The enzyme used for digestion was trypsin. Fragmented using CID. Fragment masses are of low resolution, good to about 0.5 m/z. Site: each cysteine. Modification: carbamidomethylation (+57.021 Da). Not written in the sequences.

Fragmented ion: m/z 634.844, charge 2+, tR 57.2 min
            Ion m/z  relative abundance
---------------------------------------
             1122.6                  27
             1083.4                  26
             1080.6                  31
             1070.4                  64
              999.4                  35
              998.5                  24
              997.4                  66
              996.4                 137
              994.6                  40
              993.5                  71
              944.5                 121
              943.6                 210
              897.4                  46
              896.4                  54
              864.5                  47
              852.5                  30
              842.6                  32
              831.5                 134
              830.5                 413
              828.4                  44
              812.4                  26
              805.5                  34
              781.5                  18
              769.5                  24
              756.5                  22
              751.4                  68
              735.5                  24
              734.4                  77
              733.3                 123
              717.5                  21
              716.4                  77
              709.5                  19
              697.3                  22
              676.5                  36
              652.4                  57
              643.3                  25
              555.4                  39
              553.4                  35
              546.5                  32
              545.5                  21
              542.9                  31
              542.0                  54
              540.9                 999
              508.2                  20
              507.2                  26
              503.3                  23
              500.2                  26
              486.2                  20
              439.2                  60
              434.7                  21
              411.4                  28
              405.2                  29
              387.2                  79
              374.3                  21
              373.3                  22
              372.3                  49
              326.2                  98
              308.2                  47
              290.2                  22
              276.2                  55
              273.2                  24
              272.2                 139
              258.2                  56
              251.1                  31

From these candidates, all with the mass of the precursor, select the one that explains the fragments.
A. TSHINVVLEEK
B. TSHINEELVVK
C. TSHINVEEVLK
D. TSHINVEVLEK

Answer: A

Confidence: high, 99%
What each peak is: y2 (276.2), y3 (405.2), y6 (716.4), y7 (830.5), y8 (943.6), y9 (1080.6), y9^2+ (540.9), b3 (326.2), b4 (439.2), b5 (553.4), b6 (652.4), b7 (751.4), b8 (864.5), b9 (993.5), b10 (1122.6), y2-H2O (258.2), y3-H2O (387.2), y7-H2O (812.4), b3-H2O (308.2), b7-H2O (733.3), y6 isotope (717.5), y7 isotope (831.5), y8 isotope (944.5), b9 isotope (994.6)